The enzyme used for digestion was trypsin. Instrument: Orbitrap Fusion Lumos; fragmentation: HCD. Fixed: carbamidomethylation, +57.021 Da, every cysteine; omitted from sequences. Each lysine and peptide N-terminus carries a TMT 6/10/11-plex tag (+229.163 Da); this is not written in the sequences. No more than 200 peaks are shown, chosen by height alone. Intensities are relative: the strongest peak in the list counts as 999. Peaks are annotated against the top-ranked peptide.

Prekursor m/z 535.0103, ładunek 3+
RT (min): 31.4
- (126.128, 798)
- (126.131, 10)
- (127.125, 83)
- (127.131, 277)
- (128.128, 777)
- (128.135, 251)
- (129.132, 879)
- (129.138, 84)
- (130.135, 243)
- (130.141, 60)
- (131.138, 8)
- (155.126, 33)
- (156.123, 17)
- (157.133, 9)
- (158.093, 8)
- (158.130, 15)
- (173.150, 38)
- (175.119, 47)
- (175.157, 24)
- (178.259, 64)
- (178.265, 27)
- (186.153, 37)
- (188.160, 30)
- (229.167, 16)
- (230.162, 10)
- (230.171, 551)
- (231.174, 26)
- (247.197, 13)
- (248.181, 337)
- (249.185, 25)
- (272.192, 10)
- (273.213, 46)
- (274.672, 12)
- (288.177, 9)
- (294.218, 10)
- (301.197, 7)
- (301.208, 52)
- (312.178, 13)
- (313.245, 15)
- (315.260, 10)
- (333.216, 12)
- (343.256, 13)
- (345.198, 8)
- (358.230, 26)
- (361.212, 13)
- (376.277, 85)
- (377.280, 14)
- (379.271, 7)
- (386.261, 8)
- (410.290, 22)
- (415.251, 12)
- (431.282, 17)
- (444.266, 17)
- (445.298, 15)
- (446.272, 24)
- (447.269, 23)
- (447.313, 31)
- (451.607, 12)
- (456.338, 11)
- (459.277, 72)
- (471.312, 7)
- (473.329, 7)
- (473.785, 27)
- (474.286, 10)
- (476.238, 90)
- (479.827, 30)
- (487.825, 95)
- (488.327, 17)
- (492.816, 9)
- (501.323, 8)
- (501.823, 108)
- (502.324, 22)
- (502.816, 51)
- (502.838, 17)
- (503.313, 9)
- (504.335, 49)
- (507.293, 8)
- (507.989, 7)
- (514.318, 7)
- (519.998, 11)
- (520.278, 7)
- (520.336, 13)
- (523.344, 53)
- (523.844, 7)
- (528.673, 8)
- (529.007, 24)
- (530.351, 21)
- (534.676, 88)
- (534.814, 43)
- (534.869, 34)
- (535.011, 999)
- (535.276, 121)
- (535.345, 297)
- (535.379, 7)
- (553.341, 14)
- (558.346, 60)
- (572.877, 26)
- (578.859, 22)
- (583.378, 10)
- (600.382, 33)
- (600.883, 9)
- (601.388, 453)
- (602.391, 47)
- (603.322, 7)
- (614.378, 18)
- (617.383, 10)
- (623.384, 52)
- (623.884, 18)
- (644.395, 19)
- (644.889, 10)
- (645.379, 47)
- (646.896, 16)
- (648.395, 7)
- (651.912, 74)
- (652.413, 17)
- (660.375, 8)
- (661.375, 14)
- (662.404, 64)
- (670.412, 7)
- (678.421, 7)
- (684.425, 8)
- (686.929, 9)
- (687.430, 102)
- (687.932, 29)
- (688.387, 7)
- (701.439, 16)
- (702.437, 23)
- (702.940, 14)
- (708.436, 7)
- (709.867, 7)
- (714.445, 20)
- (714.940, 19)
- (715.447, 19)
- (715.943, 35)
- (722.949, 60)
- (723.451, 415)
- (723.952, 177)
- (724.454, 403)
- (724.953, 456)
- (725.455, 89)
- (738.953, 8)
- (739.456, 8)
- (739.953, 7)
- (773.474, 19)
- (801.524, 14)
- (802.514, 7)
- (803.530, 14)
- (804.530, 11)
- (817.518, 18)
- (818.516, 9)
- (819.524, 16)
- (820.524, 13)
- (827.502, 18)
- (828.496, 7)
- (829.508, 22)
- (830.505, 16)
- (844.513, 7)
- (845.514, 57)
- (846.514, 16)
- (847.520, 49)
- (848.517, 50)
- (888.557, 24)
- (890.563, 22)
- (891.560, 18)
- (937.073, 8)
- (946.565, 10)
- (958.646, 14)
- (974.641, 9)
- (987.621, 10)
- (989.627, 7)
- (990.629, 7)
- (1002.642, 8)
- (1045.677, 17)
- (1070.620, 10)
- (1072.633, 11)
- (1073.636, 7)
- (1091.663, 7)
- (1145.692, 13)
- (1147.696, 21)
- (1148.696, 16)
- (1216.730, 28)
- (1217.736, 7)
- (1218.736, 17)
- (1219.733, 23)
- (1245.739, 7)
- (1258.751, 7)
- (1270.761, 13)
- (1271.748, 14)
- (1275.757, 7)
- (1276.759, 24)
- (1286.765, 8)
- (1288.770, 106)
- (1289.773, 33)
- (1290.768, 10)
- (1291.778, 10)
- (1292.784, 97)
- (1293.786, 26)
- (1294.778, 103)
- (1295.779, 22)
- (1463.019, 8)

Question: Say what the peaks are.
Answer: 535.011 [parent 3+], 129.132 [reporter ion], 126.128 [reporter ion], 128.128 [reporter ion], 230.171 [cleaved tag], 601.388 [y_4], 535.345 [parent 3+ 13C], 127.131 [reporter ion], 128.135 [reporter ion], 130.135 [reporter ion], 501.823 [b_6 2+], 376.277 [y_1], 129.138 [reporter ion], 127.125 [reporter ion], 651.912 [y_9 2+], 459.277 [b_3], 558.346 [b_4], 130.141 [reporter ion], 523.344 [y_6 2+], 301.208 [b_1], 504.335 [y_3], 602.391 [y_4 13C], 645.379 [b_5], 273.213 [a_1], 447.313 [y_2], 479.827 [y_5 2+], 572.877 [y_7 2+], 358.230 [b_2], 231.174 [cleaved tag 13C], 529.007 [parent-H2O 3+], 502.324 [b_6 2+ 13C], 578.859 [b_8 2+], 530.351 [a_4], 614.378 [b_9 2+], 652.413 [y_9 2+ 13C], 431.282 [a_3], 1045.677 [y_6], 377.280 [y_1 13C], 958.646 [y_5], 617.383 [a_5], 583.378 [y_4-H2O], 126.131 [reporter ion], 492.816 [b_6-H2O 2+], 974.641 [a_6], 1002.642 [b_6], 131.138 [reporter ion], 471.312 [y_5-NH3 2+], 301.197 [y_4 2+], 523.844 [y_6 2+ 13C]

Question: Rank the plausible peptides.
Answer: AGTVSKPGAK
Est. probability: 99%
Alternative assignments: none

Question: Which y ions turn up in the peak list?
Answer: y1, y2, y3, y4, y5, y6, y7 and y9.

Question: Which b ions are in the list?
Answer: b1, b2, b3, b4, b5, b6, b8 and b9.

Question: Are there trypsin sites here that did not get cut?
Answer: No, none.